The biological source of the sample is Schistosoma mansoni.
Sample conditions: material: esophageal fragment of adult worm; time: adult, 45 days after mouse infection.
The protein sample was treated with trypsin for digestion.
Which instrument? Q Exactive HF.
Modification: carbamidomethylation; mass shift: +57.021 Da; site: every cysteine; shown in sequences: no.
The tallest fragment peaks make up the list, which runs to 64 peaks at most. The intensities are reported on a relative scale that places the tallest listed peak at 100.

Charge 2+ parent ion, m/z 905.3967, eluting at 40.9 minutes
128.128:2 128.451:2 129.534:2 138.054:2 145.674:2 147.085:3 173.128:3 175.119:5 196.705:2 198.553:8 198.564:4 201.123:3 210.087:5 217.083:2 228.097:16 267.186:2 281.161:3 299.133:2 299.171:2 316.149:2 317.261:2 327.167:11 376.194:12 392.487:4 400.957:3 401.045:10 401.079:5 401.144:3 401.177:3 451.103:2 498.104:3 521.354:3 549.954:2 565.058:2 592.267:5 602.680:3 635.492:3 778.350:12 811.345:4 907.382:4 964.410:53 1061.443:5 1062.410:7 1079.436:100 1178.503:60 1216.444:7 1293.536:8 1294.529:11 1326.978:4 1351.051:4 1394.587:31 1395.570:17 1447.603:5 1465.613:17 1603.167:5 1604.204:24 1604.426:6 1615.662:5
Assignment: GSTVATDVN(+0.98)GEWSESNR (very high, 99%)
PTMs: deamidation on N9
Calculated mass: 1808.7813 Da
Matched intensity: 68%
Neutral mass: 1808.779 Da
Order not fixed by the main ion series: G1-V4, S13-E14, S15-N16
Peak assignments: y1 175.119, y3 376.194, y5 592.267, y6 778.350, y7 907.382, y8 964.410, y9 1079.436, y10 1178.503, y11 1293.536, y12 1394.587, y13 1465.613, y9-NH3 1062.410, y13-H2O 1447.603, b3-H2O 228.097, b4-H2O 327.167, int(TV-CO) 173.128, int(TV) 201.123, int(TD) 217.083, int(TDV) 316.149, y11 M+1 1294.529